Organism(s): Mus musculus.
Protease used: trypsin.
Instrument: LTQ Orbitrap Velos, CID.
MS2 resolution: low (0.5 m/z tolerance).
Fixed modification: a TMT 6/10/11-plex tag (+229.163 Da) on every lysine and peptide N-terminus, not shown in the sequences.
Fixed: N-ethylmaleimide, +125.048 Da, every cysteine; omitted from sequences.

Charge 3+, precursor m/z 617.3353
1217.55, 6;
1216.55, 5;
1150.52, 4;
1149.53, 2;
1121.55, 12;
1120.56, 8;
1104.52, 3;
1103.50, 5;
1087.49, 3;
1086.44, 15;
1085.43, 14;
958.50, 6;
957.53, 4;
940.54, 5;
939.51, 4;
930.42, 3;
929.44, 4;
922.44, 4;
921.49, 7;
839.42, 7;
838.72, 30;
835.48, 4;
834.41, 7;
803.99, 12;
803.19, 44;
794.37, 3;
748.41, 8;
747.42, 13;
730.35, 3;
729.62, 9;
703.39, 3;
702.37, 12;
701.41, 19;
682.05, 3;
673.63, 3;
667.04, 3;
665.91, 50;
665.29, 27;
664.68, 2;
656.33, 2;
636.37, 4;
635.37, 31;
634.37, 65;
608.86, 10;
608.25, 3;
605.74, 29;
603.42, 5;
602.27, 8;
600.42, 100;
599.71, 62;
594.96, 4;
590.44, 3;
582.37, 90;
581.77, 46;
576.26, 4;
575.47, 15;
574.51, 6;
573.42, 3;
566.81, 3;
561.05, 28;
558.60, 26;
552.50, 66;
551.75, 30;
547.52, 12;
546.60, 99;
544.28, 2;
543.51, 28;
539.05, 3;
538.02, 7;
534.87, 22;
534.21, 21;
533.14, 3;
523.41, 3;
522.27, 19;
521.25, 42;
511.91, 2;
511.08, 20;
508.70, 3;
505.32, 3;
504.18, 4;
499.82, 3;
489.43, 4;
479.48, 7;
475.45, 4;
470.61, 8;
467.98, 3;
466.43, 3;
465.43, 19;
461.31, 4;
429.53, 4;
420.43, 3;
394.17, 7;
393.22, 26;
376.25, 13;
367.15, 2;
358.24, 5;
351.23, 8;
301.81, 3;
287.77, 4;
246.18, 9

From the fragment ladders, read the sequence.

The precursor ion at m/z 617.3353 carries charge 3+, so its neutral mass is 1848.984 Da.

y series read C-terminus first; origin at water plus a proton (19.018):
y2 246.18: +227.16 = possibly A + R, or L/I + N, or Q + V
y3 393.22: +147.04 = F
y4 521.25: +128.03 = Q
y5 634.37: +113.12 = L/I
y6 747.42: +113.05 = L/I
y7 834.41: +86.99 = S
y8 921.49: +87.08 = S
y9 1149.53: +228.04 = C(+125.05)
What is left from the last y ion to MH+: 700.46 = possibly K(+229.16) + N, after taking off the terminal +229.16

b fragments, read from the N-terminus, starting with one proton (1.007):
b1 358.24: +357.23 = Q with the terminal +229.16
b3 602.27: +244.03 = possibly D + E, or F + P, or L/I + M, or M(+15.99) + P
b4 701.41: +99.14 = V
b5 929.44: +228.03 = C(+125.05)
b7 1103.50: +174.06 = a gap consistent with S + S
b8 1216.55: +113.05 = L/I

Sequence with mass gaps: Q(244.03 Da)VCSSLLQF(227.16 Da). I and L are not distinguished.

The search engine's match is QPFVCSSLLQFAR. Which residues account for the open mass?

244.03 Da is PF, whose residues add up to 244.121.
227.16 Da is AR, whose residues add up to 227.138.
Calculated mass 1848.976 Da; observed 1848.984 Da.

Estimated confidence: high, 99%
Identified fragments: y(2) = 246.18; y(3) = 393.22; y(4) = 521.25; y(5) = 634.37; y(6) = 747.42; y(7) = 834.41; y(8) = 921.49; y(8)²⁺ = 461.31; y(9) = 1149.53; y(9)²⁺ = 575.47; b(1) = 358.24; b(3) = 602.27; b(4) = 701.41; b(5) = 929.44; b(5)²⁺ = 465.43; b(7) = 1103.50; b(7)²⁺ = 552.50; b(8) = 1216.55; b(8)²⁺ = 608.86; b(9)²⁺ = 665.29; b(10)²⁺ = 729.62; b(11)²⁺ = 803.19; b(12)²⁺ = 838.72; y(3)-NH3 = 376.25; b(7)-H2O = 1085.43; b(7)-H2O²⁺ = 543.51; b(8)-H2O²⁺ = 599.71; y(3) isotope = 394.17; y(4) isotope = 522.27; y(5) isotope = 635.37; y(6) isotope = 748.41; y(7) isotope = 835.48; y(8) isotope = 922.44; b(7) isotope = 1104.52